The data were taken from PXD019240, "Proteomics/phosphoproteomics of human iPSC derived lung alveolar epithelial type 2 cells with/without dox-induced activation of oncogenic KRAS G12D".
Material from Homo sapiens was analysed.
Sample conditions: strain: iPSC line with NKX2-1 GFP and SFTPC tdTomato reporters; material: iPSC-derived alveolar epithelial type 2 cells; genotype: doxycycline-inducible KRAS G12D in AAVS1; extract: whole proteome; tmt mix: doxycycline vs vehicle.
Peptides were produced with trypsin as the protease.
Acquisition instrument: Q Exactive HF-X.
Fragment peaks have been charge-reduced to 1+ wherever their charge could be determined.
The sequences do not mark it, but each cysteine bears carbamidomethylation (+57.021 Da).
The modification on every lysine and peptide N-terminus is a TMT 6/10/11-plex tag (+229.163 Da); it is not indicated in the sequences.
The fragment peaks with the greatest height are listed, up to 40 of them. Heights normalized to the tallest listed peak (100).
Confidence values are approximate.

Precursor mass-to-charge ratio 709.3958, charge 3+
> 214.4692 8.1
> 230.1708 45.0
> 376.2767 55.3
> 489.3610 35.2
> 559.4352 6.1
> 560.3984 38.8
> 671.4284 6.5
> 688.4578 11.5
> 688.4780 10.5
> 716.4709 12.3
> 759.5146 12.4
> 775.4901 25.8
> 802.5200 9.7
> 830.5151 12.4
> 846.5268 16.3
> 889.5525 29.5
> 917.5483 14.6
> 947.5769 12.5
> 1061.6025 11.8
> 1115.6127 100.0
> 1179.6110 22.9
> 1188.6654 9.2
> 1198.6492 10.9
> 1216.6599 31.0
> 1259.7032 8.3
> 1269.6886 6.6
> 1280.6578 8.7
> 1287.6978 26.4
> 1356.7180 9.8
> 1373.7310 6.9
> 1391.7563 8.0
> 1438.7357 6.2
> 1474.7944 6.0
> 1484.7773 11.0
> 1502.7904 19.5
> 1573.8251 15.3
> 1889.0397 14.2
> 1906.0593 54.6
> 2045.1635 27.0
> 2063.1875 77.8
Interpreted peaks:
m/z 376.28: y(1) +K
m/z 489.36: y(2) +I
m/z 560.40: y(3) +A
m/z 688.46: y(4) +Q
m/z 775.49: y(5) +S
m/z 846.53: y(6) +A
m/z 947.58: y(7) +T
m/z 716.47: b(2) +KE
m/z 830.52: b(3) +N
m/z 917.55: b(4) +S
m/z 1179.61: b(6) +M(ox)D
m/z 1280.66: b(7) +T
m/z 1438.74: b(9) +AS
m/z 671.43: y(4)-17
m/z 1115.61: b(6)-64
m/z 1216.66: b(7)-64
m/z 1287.70: b(8)-64
m/z 1502.79: b(10)-64
m/z 1573.83: b(11)-64
m/z 559.44: a(1)
m/z 688.48: a(2)
m/z 802.52: a(3)
m/z 889.55: a(4)
m/z 230.17: tag ion
Top hit: KENSM(ox)DTASQAIK
Match confidence: 99%
Modifications: oxidation on M5 | Formula: C81[13C]12H159N20[15N]3O30S | Precursor mass error: -0.1 ppm | Cleavages seen: 10 of 12 | Source protein: Suppressor of IKBKE 1 (SIKE1, Q9BRV8) | Location: 195-207 | Observed mass: 2125.166 Da | Stretches of unproven order: K1-E2, M5-D6